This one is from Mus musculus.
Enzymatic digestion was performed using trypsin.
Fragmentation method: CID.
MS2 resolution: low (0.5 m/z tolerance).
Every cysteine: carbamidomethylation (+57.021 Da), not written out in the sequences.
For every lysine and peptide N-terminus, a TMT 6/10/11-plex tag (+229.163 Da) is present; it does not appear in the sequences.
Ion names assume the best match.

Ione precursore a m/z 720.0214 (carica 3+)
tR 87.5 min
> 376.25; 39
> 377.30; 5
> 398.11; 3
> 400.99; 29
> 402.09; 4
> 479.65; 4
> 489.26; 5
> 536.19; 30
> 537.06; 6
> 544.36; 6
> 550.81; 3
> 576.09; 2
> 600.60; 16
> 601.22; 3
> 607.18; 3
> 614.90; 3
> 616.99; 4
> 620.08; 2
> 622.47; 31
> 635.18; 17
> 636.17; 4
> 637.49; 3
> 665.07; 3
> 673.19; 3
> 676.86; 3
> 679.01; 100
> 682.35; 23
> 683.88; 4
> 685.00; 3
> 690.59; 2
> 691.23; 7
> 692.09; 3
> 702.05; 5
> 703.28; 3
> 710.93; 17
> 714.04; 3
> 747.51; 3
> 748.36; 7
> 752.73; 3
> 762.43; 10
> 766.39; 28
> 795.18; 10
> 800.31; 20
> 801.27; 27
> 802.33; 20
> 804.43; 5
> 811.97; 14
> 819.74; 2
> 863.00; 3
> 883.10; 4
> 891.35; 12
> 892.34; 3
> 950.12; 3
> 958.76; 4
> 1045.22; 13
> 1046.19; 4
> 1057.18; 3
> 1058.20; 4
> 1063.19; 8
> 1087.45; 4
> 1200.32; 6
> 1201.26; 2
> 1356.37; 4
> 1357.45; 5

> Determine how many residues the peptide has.
The peptide has 13 residues.

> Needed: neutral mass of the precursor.
Using (m/z − 1.00728) × 3, the mass is 2157.042 Da.

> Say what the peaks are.
y1 at 376.25, y2 at 536.19, y3 at 635.18, y4 at 795.18, b3 at 622.47, b7 at 1087.45, b7(2+) at 544.36, b8 at 1200.32, b8(2+) at 600.60, b9(2+) at 682.35, b10(2+) at 762.43, b11(2+) at 811.97, y1+i at 377.30, y2+i at 537.06, y3+i at 636.17, b8+i at 1201.26

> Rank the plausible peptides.
YNDNFFGLYCVCK
Match confidence: very strong

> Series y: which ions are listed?
y1, y2, y3 and y4.